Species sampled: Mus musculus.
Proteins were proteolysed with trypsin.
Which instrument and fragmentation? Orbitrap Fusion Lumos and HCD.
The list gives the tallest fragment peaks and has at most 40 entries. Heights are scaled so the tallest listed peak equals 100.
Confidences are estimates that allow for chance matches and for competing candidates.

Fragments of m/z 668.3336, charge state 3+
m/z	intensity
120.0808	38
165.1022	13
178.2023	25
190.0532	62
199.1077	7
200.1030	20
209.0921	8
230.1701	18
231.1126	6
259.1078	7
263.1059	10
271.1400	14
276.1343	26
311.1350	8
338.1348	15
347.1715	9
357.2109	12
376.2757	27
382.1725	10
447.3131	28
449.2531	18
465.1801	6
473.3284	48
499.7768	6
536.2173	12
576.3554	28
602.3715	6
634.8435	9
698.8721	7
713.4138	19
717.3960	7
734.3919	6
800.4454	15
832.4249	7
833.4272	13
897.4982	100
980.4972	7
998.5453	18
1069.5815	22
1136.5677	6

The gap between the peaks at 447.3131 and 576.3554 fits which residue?
A gap of 129.0423 fits glutamate (E), residue mass 129.0426.

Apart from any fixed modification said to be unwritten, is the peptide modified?
Yes; acetylation on the N-terminus, oxidation on M1 and a TMT 6/10/11-plex tag on K17.

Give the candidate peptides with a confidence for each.
(ac)-M(ox)FQAAGAAQATPSHEAK(tmt)
Confidence: 99%

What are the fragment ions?
376.2757 is y1, 447.3131 is y2, 576.3554 is y3, 713.4138 is y4, 357.2109 is y4(2+), 800.4454 is y5, 897.4982 is y6, 449.2531 is y6(2+), 998.5453 is y7, 499.7768 is y7(2+), 1069.5815 is y8, 634.8435 is y10(2+), 698.8721 is y12(2+), 734.3919 is y13(2+), 190.0532 is b1, 465.1801 is b3, 536.2173 is b4, 199.1077 is int TP, 200.1030 is int QA, 271.1400 is int QAA, 276.1343 is int FQ, 347.1715 is int FQA, 120.0808 is immonium F, 230.1701 is cleaved tag